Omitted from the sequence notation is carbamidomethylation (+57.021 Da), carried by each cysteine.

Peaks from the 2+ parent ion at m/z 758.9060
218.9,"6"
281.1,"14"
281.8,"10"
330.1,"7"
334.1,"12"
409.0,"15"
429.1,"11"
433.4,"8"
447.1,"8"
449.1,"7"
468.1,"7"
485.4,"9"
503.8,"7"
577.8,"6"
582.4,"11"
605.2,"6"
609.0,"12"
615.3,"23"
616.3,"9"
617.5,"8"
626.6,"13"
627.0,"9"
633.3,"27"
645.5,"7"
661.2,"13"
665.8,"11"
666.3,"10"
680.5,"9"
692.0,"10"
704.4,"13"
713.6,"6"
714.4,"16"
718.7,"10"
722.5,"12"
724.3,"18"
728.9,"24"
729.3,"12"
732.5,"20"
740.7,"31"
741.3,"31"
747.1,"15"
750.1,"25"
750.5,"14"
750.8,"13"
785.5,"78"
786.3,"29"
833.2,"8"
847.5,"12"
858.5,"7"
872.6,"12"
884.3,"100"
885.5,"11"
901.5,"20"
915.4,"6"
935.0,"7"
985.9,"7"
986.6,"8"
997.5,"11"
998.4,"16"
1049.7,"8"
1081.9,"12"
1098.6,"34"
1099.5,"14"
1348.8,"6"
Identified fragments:
| m/z | ion |
|---|---|
| 468.1 | y4 |
| 785.5 | y7 |
| 884.3 | y8 |
| 997.5 | y9 |
| 1098.6 | y10 |
| 1348.8 | y12 |
| 633.3 | b6 |
| 732.5 | b7 |
| 1049.7 | b10 |
| 714.4 | b7-H2O |
| 605.2 | a6 |
| 615.3 | y5 or b6-H2O |
| 750.1 | precursor-H2O++ |
| 786.3 | y7 13C |
| 885.5 | y8 13C |
| 1099.5 | y10 13C |
Peptide call: APSYTLVGLFTGYK (99%)
Modifications: none | Theoretical neutral mass: 1515.7973 Da | Backbone bonds with an ion: 6 of 13 | Measured neutral mass: 1515.797 Da | Residues the ladder does not order: A1-P2, S3-Y4, G8-F10, T11-K14

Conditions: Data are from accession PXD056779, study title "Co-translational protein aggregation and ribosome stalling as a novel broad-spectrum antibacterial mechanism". Species of origin: Escherichia coli. Sample details: material: cells. Cleavage enzyme: trypsin. Spectra from LTQ Orbitrap Elite. Expect fragment mass errors of up to 0.5 m/z.